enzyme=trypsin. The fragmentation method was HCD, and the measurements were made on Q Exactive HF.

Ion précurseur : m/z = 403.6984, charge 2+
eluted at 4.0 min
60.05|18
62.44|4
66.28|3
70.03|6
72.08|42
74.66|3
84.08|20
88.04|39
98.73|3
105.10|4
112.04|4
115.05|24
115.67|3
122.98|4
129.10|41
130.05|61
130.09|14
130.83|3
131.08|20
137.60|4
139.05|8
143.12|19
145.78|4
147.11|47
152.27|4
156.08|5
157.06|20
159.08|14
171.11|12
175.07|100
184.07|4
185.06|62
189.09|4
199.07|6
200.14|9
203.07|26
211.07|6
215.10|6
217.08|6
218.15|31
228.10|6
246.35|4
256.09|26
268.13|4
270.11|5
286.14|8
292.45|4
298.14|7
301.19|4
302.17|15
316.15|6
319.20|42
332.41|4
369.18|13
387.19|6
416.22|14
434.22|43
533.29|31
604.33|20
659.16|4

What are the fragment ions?
- 147.11: y(1) +K
- 218.15: y(2) +A
- 319.20: y(3) +T
- 434.22: y(4) +D
- 533.29: y(5) +V
- 604.33: y(6) +A
- 203.07: b(2) +DS
- 129.10: y(1)-H2O
- 130.09: y(1)-NH3
- 200.14: y(2)-H2O
- 301.19: y(3)-H2O
- 302.17: y(3)-NH3
- 416.22: y(4)-H2O
- 185.06: b(2)-H2O
- 256.09: b(3)-H2O
- 88.04: a(1)
- 175.07: a(2)
- 131.08: int. SA-CO
- 143.12: int. AV-CO
- 159.08: int. SA
- 171.11: int. AV
- 189.09: int. DT-CO
- 199.07: int. DT-H2O
- 215.10: int. VD
- 217.08: int. DT
- 286.14: int. AVD
- 298.14: int. VDT-H2O
- 316.15: int. VDT
- 387.19: int. AVDT
- 60.05: immonium S
- 72.08: immonium V
- 84.08: immonium K-NH3

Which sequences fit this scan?
#1 DSAVDTAK: 99%

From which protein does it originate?
Late embryogenesis abundant protein At3g53040 (At3g53040, Q9LF88), residues 297 to 304; it is shared, with other genes numbering 3.

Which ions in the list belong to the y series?
y1, y2, y3, y4, y5 and y6.

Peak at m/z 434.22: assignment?
The peak at m/z 434.22 is the ion y(4), which here means the last 4 residues (DTAK), charge 1+.

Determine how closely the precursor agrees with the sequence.
Using the theoretical m/z of 403.6982, one obtains an error of +0.6 ppm.